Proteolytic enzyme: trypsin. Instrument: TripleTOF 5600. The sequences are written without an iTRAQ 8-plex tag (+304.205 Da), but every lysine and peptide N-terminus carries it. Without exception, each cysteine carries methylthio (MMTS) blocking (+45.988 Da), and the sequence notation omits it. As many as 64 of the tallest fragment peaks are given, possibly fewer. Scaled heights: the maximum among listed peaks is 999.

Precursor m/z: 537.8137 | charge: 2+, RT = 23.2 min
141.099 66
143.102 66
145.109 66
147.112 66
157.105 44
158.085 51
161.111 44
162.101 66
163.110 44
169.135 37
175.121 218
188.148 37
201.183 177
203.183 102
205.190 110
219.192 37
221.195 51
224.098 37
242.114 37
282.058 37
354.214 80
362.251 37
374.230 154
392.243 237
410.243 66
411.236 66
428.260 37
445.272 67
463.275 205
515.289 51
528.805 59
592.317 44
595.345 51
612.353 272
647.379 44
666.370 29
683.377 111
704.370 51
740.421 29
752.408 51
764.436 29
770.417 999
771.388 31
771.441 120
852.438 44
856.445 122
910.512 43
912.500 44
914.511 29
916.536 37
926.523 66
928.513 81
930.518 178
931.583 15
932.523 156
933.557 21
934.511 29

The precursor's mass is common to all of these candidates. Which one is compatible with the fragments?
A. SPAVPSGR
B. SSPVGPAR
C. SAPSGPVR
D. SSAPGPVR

Best fit: C

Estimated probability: 99%
Labelled peaks:
y1: 175.12
PSG internal: 242.11
y3-NH3: 354.21
b1: 392.24
y4-NH3: 411.24
y4: 428.26
b2-H2O: 445.27
b2: 463.28
y5: 515.29
prec-H2O++: 528.81
y6: 612.35
b4: 647.38
y7: 683.38